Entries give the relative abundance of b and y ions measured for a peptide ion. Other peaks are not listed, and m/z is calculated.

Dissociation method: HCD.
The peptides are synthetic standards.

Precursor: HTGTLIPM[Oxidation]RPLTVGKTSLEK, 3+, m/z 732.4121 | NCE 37
147.113 <44> [y1] 239.114 <100> [b2] 276.155 <27> [y2] 397.183 <10> [b4] 476.271 <20> [y4]
510.267 <13> [b5] 577.319 <21> [y5] 623.351 <17> [b6] 705.414 <47> [y6] 745.911 <14> [b14++]
786.943 <9> [y14++]

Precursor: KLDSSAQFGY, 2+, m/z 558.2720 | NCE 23
182.081 <100> [y1] 239.103 <75> [y2] 242.186 <2> [b2] 301.661 <1> [b6++] 357.213 <5> [b3]
365.690 <8> [b7++] 386.171 <47> [y3] 439.224 <10> [b8++] 467.735 <22> [b9++] 514.230 <6> [y4]
531.277 <5> [b5] 585.267 <3> [y5] 602.314 <13> [b6] 672.299 <1> [y6] 730.373 <88> [b7]
759.331 <2> [y7] 874.358 <1> [y8] 877.441 <73> [b8] 934.463 <59> [b9]

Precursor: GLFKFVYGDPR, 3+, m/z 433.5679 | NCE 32
136.589 <1> [y2++] 171.113 <3> [b2] 175.119 <9> [y1] 272.172 <100> [y2] 318.181 <2> [b3]
387.199 <1> [y3] 444.220 <5> [y4] 446.276 <2> [b4] 593.345 <7> [b5] 607.283 <5> [y5]
692.413 <6> [b6] 706.352 <2> [y6] 853.420 <5> [y7]

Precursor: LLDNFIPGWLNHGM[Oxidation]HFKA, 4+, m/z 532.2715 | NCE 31
183.113 <1> [y3++] 218.150 <15> [y2] 227.175 <9> [b2] 342.202 <4> [b3] 365.218 <6> [y3]
422.200 <3> [y7++] 456.245 <20> [b4] 470.896 <33> [y12+++] 479.222 <1> [y8++] 502.277 <4> [y4]
535.764 <6> [y9++] 603.314 <52> [b5] 628.803 <8> [y10++] 649.313 <2> [y5] 657.314 <17> [y11++]
705.840 <100> [y12++] 706.334 <92> [y6] 762.382 <4> [y13++] 843.393 <6> [y7] 957.436 <6> [y8]
1070.520 <2> [y9]

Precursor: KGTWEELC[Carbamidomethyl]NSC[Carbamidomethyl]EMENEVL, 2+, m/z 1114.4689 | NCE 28
132.102 <3> [y1] 186.124 <1> [b2] 231.170 <7> [y2] 287.171 <3> [b3] 473.251 <5> [b4]
474.256 <2> [y4] 602.293 <11> [b5] 603.266 <7> [b10++] 731.336 <15> [b6] 747.803 <20> [b12++]
813.323 <7> [b13++] 844.420 <30> [b7] 877.845 <14> [b14++] 934.866 <9> [b15++] 999.387 <100> [b16++]
1004.451 <19> [b8] 1048.922 <4> [b17++] 1118.494 <14> [b9] 1205.526 <10> [b10] 1365.556 <5> [b11]
1494.599 <5> [b12]

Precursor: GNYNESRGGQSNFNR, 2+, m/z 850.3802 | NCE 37
172.072 <38> [b2] 175.119 <65> [y1] 289.162 <16> [y2] 335.135 <19> [b3] 436.230 <18> [y3]
449.178 <4> [b4] 518.258 <15> [y9++] 550.273 <13> [y4] 561.774 <82> [y10++] 578.221 <9> [b5]
626.295 <11> [y11++] 637.305 <21> [y5] 683.316 <4> [y12++] 764.848 <13> [y13++] 765.364 <18> [y6]
821.354 <26> [b7] 822.385 <25> [y7] 879.407 <100> [y8] 935.397 <5> [b9] 1063.455 <13> [b10]
1150.487 <9> [b11] 1264.530 <22> [b12] 1411.599 <3> [b13] 1525.641 <11> [b14]

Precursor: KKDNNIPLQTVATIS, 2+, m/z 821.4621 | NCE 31
219.134 <14> [y2] 257.197 <10> [b2] 372.224 <4> [b3] 391.219 <3> [y4] 486.267 <3> [b4]
526.298 <14> [b9++] 576.822 <32> [b10++] 600.310 <10> [b5] 626.356 <21> [b11++] 661.875 <24> [b12++]
712.399 <31> [b13++] 713.394 <100> [b6] 768.941 <9> [b14++] 810.447 <3> [b7] 923.531 <15> [b8]
929.530 <7> [y9] 1051.589 <19> [b9] 1152.637 <14> [b10] 1251.706 <15> [b11] 1322.743 <15> [b12]
1423.790 <6> [b13]

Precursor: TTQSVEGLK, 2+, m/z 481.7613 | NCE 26
147.113 <9> [y1] 203.103 <46> [b2] 260.197 <2> [y2] 273.168 <1> [y5++] 317.218 <17> [y3]
331.161 <2> [b3] 380.714 <13> [y7++] 418.193 <2> [b4] 431.237 <16> [y8++] 446.261 <12> [y4]
545.329 <10> [y5] 632.361 <66> [y6] 760.420 <100> [y7] 861.468 <9> [y8]

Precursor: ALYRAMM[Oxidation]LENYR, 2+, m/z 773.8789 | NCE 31
175.119 <100> [y1] 185.128 <32> [b2] 338.182 <34> [y2] 452.225 <95> [y3] 504.293 <28> [b4]
581.268 <24> [y4] 605.291 <16> [b10++] 694.352 <32> [y5] 706.370 <36> [b6] 841.387 <22> [y6]
966.490 <18> [b8] 972.428 <26> [y7] 1043.465 <34> [y8] 1095.533 <43> [b9] 1209.575 <36> [b10]
1372.639 <19> [b11]

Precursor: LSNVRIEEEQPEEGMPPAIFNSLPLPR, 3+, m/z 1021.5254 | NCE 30
175.119 <1> [y1] 272.172 <4> [y2] 482.309 <11> [y4] 535.777 <1> [b9++] 595.393 <1> [y5]
599.807 <2> [b10++] 612.859 <8> [y11++] 661.385 <100> [y12++] 682.425 <2> [y6] 683.420 <2> [b6]
796.468 <5> [y7] 805.886 <5> [b14++] 812.462 <6> [b7] 871.407 <2> [b15++] 941.505 <2> [b8]
943.536 <13> [y8] 1056.620 <6> [y9] 1070.548 <11> [b9] 1127.657 <5> [y10] 1198.606 <33> [b10]
1224.710 <19> [y11] 1321.763 <62> [y12] 1509.825 <4> [y14] 1741.806 <10> [b15]

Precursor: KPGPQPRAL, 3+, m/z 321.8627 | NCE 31
132.102 <2> [y1] 203.139 <1> [y2] 226.155 <46> [b2] 228.650 <2> [y4++] 283.176 <34> [b3]
359.240 <8> [y3] 380.229 <8> [b4] 456.293 <100> [y4] 584.352 <2> [y5]